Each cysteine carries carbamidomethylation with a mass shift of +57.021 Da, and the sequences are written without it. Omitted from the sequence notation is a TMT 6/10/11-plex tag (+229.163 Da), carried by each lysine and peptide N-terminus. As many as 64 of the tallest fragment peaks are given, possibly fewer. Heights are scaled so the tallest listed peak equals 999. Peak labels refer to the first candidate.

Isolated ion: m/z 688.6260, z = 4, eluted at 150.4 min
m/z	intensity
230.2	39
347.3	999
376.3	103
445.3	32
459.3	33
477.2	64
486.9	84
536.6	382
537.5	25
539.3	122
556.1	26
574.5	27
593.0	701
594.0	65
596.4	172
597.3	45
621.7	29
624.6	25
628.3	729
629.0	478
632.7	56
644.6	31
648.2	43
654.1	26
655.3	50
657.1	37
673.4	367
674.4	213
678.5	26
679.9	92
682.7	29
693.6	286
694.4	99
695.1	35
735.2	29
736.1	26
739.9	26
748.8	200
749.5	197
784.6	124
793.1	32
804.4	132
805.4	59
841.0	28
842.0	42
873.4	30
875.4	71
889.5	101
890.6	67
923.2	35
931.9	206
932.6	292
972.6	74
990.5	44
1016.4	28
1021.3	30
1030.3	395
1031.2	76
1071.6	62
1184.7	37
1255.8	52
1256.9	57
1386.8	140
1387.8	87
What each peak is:
mz,ion
347.3,y4^2
376.3,y1
445.3,y6^2
486.9,b6^2 or y7-H2O^2
536.6,b7^2
539.3,y2
593.0,b8^2
596.4,y3
597.3,y3 M+1
628.3,b9^2
693.6,y4 or b10^2
739.9,y11-H2O^2
748.8,y11^2
784.6,y12^2
841.0,y13^2
873.4,b5
889.5,y6
923.2,b14-H2O^2
931.9,b14^2
990.5,y7
1030.3,b16^2
1071.6,b7
1184.7,b8
1255.8,b9
1386.8,b10
1387.8,b10 M+1
Best candidate: WLDTQVVLAMPYDTPVPGYK - 99%
Mods: only the fixed ones | Chemical formula: C124[13C]8H201N25[15N]2O34S | Explained intensity: 63% | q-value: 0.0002 | Protein match: Glycogen phosphorylase, brain form (PYGB, P11216) | Protein's organism: Homo sapiens | Observed mass: 2750.475 Da | Order not shown by the fragments: W1-Q5, P11-D13, P15-V16

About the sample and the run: The material is from Homo sapiens. Conditions of this sample: fraction: 2. Protein digestion was performed with trypsin. Fragmentation was carried out by CID, with Orbitrap Fusion Lumos as the instrument. Expect fragment mass errors of up to 0.5 m/z.